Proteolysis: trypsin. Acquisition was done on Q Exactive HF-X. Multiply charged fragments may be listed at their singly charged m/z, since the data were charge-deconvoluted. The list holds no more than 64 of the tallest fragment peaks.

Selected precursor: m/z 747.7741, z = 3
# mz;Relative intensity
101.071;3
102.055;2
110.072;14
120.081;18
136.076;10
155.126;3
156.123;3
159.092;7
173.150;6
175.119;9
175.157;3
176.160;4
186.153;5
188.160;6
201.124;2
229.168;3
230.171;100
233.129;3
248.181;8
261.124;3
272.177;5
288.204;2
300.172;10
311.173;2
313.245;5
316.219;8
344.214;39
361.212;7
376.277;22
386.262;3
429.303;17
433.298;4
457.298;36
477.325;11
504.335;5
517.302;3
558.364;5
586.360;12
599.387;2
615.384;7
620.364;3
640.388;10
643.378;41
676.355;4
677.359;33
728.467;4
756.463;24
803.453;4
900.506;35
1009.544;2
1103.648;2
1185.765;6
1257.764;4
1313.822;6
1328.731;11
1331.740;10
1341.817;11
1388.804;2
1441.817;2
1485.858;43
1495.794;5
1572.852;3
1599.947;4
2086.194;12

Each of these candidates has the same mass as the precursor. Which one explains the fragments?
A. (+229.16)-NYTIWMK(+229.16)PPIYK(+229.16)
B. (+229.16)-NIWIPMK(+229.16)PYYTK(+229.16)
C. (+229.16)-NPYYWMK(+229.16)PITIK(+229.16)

Answer: B

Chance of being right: 0.99
Peak annotations:
imm. Y 136.076
imm. W 159.092
cleaved tag 230.171
int(PY-CO) 233.129
int(PY) 261.124
int(IW-CO) 272.177
int(IW) 300.172
a1 316.219
b1 344.214
y1 376.277
a2 429.303
b2 457.298
y2 477.325
int(PMK(+229.16)) 586.360
a3 615.384
y3 640.388
b3 643.378
a4 728.467
b4 756.463
y4 803.453
y5 900.506
int(PMK(+229.16)PYY) 1009.544
y6 1257.764
a7 1313.822
b7 1341.817
y7 1388.804
y8 1485.858